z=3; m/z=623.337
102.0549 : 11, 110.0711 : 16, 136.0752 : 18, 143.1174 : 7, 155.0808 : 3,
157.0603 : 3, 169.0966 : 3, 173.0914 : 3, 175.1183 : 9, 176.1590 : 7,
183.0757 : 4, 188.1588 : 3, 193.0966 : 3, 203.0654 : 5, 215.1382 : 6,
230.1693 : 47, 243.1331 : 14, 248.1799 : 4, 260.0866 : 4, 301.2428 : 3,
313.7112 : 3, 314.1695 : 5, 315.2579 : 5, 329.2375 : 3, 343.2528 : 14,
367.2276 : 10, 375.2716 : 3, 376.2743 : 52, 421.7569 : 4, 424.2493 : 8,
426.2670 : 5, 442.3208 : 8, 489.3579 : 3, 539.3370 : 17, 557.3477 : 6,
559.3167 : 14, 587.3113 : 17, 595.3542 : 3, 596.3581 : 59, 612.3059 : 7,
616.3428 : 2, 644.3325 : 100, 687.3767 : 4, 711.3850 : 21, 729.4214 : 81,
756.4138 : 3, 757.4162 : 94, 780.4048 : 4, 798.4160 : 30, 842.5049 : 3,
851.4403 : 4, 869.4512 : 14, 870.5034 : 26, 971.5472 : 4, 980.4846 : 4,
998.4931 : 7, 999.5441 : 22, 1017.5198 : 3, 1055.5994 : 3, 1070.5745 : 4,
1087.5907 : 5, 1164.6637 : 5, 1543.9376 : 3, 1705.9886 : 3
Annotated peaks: 376.2743 (y1 +K(+229.16)) | 539.3370 (y2 +Y) | 596.3581 (y3 +G) | 711.3850 (y4 +D) | 798.4160 (y5 +S) | 869.4512 (y6 +A) | 998.4931 (y7 +E) | 367.2276 (b1 +(+229.16)-H) | 424.2493 (b2 +G) | 587.3113 (b3 +Y) | 644.3325 (b4 +G) | 757.4162 (b5 +I) | 870.5034 (b6 +L) | 999.5441 (b7 +E) | 1070.5745 (b8 +A) | 780.4048 (y5-H2O) | 851.4403 (y6-H2O) | 980.4846 (y7-H2O) | 559.3167 (a3) | 729.4214 (a5) | 842.5049 (a6) | 971.5472 (a7) | 203.0654 (int SD) | 215.1382 (int LE-CO) | 243.1331 (int LE) | 260.0866 (int SDG) | 314.1695 (int LEA) | 102.0549 (Imm-E) | 110.0711 (Imm-H) | 136.0752 (Imm-Y) | 230.1693 (whole tag)
Candidate peptides:
- (+229.16)-HGYGILEASDGYK(+229.16) (99%)
Formula: C79[13C]8H132N18[15N]2O25
Monoisotopic mass: 1866.9882 Da
Explained intensity: 83%
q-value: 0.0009
Source protein: Junctophilin (NEMVEDRAFT_v1g185329, A7S3X5)
Taxon: Nematostella vectensis

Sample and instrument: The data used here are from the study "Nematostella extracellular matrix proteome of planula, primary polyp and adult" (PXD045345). Sampled organism(s): Nematostella vectensis. The peptides come from proteins digested with trypsin. Which instrument? Q Exactive.